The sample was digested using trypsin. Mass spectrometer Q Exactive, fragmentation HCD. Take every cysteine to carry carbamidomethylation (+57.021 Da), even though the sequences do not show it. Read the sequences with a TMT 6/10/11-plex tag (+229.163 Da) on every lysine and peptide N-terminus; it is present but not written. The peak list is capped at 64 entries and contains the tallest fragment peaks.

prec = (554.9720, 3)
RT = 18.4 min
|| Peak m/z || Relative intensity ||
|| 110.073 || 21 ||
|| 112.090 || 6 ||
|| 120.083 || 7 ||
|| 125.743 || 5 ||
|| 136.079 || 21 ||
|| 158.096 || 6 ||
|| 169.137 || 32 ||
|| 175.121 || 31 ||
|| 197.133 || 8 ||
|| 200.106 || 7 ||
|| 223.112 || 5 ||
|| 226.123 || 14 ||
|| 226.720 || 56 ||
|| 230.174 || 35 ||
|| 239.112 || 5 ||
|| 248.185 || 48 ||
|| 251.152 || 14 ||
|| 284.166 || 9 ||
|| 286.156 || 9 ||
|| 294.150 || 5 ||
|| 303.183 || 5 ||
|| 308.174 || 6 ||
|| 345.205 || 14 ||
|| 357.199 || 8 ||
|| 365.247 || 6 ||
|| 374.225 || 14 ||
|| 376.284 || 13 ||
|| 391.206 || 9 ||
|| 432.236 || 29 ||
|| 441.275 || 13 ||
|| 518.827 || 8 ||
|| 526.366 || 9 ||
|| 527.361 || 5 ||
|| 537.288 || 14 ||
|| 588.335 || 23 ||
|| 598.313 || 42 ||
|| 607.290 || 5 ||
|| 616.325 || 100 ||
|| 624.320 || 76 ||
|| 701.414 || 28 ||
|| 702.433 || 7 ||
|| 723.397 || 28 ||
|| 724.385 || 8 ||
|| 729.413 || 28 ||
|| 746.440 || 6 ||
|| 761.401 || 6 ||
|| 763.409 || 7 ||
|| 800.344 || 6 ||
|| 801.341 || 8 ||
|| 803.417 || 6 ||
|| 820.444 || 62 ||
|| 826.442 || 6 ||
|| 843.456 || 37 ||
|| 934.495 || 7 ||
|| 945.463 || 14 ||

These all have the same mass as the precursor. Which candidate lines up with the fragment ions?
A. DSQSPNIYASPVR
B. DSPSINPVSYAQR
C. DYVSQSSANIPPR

B, that is, DSPSINPVSYAQR.

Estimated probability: 99%
Peak annotations: [(112.090, "imm R-17"), (136.079, "imm Y"), (158.096, "y1-17"), (169.137, "internal-PV-28"), (175.121, "y1"), (197.133, "internal-PV"), (200.106, "internal-AQ"), (230.174, "intact tag"), (284.166, "internal-PVS"), (286.156, "y2-17"), (303.183, "y2"), (345.205, "b1"), (357.199, "y3-17"), (374.225, "y3"), (432.236, "b2"), (537.288, "y4"), (588.335, "a4"), (598.313, "b4-18"), (607.290, "y5-17"), (616.325, "b4"), (624.320, "y5"), (701.414, "a5"), (723.397, "y6"), (729.413, "b5"), (803.417, "y7-17"), (820.444, "y7"), (826.442, "b6-17"), (843.456, "b6"), (934.495, "y8")]